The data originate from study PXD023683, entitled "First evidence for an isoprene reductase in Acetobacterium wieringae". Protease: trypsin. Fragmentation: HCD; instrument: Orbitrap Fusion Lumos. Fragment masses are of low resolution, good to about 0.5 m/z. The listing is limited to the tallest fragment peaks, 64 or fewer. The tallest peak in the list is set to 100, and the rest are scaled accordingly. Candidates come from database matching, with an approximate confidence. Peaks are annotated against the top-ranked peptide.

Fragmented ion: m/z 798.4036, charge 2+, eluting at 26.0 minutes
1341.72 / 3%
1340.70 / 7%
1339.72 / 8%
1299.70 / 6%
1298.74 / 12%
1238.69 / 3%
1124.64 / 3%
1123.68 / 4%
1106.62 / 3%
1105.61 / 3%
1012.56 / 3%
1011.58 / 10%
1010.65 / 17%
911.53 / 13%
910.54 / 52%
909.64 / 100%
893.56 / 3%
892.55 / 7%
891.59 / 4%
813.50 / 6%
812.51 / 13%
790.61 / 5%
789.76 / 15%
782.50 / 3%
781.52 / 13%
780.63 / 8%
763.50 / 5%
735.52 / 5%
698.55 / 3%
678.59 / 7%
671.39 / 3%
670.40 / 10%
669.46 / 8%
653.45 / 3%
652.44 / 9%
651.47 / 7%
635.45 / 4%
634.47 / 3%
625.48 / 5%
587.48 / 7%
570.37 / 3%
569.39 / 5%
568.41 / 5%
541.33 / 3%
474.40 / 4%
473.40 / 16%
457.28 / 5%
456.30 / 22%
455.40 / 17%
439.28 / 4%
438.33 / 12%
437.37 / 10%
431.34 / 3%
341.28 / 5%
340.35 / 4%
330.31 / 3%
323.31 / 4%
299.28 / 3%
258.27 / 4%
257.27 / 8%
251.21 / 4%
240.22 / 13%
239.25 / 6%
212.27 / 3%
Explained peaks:
y5 587.48
y7 +PQ 812.51
y8 +P 909.64
y9 +T 1010.65
y11 +DL 1238.69
y12 +T 1339.72
y6-NH3 698.55
y8-H2O 891.59
y8-NH3 892.55
b2-H2O 239.25
b2-NH3 240.22
b3-H2O 340.35
b3-NH3 341.28
b4-NH3 456.30
b5-H2O 568.41
b6-H2O 669.46
b6-NH3 670.40
b10-H2O 1105.61
a3 330.31
y4 or b4 473.40
precursor-H2O 2+ 789.76
b4-NH3 M+1 457.28
b6-NH3 M+1 671.39
y7 M+1 813.50
y8-NH3 M+1 893.56
y8 M+1 910.54
y9 M+1 1011.58
y12 M+1 1340.70
Candidate sequences: {"QQTDLTPPQNPTQK": "confident"}
Modified residues: none
Calculated mass: 1594.7951 Da
Share of listed intensity explained: 63%
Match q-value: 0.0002
Order taken from the database: D4-L5, P8-Q9, N10-K14